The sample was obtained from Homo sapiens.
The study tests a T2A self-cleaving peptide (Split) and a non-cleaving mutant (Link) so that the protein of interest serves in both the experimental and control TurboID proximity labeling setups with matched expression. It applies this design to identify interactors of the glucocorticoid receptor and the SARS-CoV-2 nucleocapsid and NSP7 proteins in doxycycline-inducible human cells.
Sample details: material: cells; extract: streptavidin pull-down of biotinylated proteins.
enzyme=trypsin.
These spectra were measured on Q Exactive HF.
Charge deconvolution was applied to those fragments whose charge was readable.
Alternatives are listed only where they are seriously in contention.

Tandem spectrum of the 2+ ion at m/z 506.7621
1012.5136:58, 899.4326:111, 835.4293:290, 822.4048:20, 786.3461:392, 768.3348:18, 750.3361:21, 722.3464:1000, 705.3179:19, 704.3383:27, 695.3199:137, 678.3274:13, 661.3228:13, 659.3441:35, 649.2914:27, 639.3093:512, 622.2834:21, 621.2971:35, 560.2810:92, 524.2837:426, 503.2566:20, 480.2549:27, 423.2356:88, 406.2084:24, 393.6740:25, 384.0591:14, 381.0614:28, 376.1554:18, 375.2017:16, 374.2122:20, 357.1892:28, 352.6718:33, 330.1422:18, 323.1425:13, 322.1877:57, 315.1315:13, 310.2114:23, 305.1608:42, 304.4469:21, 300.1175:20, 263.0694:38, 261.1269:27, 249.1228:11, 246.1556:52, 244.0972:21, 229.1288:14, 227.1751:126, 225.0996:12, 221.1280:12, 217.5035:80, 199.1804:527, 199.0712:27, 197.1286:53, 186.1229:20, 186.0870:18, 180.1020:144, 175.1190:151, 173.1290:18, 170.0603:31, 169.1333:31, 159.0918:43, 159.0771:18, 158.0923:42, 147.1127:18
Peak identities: y1 175.1190; y2 322.1877; y3 423.2356; y4 524.2837; y5 639.3093; y6 786.3461; y6^2+ 393.6740; y7 899.4326; b2 227.1751; b3 374.2122; y1-NH3 158.0923; y2-NH3 305.1608; y3-NH3 406.2084; y5-H2O 621.2971; y5-NH3 622.2834; y6-CH4SO 722.3464; y6-H2O 768.3348; y7-CH4SO 835.4293; b3-CH4SO 310.2114; a2 199.1804; prec 1012.5136; int TF-CO 221.1280; int TF 249.1228; int LM(ox) 261.1269; int M(ox)D 263.0694; int LM(ox)D 376.1554
Top candidate: LLM(ox)DTTFR [confident, 99%]
Mods: oxidation on M3; Chemical formula: C44H73N11O14S; Theoretical neutral mass: 1011.5059 Da; Precursor mass error: +3.7 ppm; Cleavages seen: 7 of 7; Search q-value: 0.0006; Protein: Pyruvate carboxylase, mitochondrial (PC, P11498); Location: 564-571; Precursor neutral mass: 1011.510 Da; Termini: one end was not made by the enzyme; Order not shown by the fragments: none